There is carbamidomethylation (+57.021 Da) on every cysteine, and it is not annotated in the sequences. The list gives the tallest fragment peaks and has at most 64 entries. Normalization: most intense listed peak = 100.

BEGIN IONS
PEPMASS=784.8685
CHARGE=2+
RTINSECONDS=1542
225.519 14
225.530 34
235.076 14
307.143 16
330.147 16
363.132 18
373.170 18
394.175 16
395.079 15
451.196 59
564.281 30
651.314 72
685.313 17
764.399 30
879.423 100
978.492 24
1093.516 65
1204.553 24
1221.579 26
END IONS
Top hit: ISM[Oxidation]QDVDLSLGSCK [0.99]
Modifications: oxidation on M3
Precursor error: +0.2 ppm
Bonds covered: 10 of 13
Source protein: AHNAK nucleoprotein (Ahnak, E9Q616)
Taxon: Mus musculus
Precursor neutral mass: 1567.722 Da
Order taken from the database: I1-M3, C13-K14
Assigned peaks:
- int(SM[Oxidation]), 235.076
- y2, 307.143
- b3-H2O, 330.147
- int(SM[Oxidation]Q), 363.132
- y3, 394.175
- y4, 451.196
- y5, 564.281
- y6, 651.314
- y7, 764.399
- y8, 879.423
- y9, 978.492
- y10, 1093.516
- y11-NH3, 1204.553
- y11, 1221.579

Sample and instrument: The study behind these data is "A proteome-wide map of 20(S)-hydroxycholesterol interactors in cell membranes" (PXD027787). In terms of species, the sample is from Mus musculus. The digesting enzyme was trypsin. Ions fragmented via HCD.